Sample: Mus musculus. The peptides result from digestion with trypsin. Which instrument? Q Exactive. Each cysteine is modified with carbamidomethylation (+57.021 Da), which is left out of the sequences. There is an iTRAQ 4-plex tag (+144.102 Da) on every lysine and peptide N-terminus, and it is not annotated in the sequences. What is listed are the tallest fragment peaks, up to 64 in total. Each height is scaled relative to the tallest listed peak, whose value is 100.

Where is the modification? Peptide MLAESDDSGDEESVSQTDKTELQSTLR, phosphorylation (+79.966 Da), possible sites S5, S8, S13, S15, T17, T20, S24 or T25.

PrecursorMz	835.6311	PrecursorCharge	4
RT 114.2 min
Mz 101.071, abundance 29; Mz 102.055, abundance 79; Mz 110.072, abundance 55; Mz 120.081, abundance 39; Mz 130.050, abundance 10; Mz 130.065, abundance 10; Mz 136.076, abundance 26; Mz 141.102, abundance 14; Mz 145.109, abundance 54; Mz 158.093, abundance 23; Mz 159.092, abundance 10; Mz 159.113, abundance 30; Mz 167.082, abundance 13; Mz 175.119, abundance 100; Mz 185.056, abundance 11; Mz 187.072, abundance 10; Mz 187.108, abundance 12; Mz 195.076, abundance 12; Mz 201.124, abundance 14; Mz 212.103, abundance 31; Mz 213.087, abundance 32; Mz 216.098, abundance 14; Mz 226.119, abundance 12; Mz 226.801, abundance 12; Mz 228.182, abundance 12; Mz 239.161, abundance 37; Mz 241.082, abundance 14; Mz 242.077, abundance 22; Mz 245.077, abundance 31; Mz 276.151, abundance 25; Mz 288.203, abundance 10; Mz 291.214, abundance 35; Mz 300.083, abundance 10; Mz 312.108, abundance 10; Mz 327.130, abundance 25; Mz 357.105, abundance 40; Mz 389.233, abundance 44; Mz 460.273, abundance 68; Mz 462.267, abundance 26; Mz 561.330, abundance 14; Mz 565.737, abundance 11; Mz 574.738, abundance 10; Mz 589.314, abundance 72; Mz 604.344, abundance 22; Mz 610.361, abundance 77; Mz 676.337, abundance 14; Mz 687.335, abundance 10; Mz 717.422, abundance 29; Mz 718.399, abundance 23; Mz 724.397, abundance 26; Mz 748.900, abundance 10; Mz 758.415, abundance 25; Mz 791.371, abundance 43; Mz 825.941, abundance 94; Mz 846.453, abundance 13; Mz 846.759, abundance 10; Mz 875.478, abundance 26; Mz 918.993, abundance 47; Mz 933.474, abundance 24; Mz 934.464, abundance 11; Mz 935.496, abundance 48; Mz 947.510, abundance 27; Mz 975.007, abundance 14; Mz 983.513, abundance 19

S8 carries the modification: MLAESDDS(ph)GDEESVSQTDKTELQSTLR. b5 at 676.337 and b6 at 791.371 can be matched with the modification on S8, but not with it on S5. On the basis of y15^2+ at 918.993 and y16^2+ at 983.513, the site that fits is S8, not S13. y13^2+ at 825.941, y14^2+ at 875.478 and y15^2+ at 918.993 can be explained by S8 but not by S15.

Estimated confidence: 95%
Labelled peaks: 101.07 [imm Q], 102.06 [imm E], 145.11 [tag ion], 158.09 [y1-NH3], 159.11 [internal SV-CO], 175.12 [y1], 187.11 [internal SV], 216.10 [internal SQ], 245.08 [internal DE], 276.15 [b1], 288.20 [y2], 389.23 [b2], 460.27 [b3], 589.31 [b4], 604.34 [y5], 610.36 [y9^2+], 676.34 [b5], 717.42 [y6], 718.40 [y11^2+], 791.37 [b6], 825.94 [y13^2+], 875.48 [y14^2+], 918.99 [y15^2+], 947.51 [y8], 975.01 [y16-NH3^2+], 983.51 [y16^2+]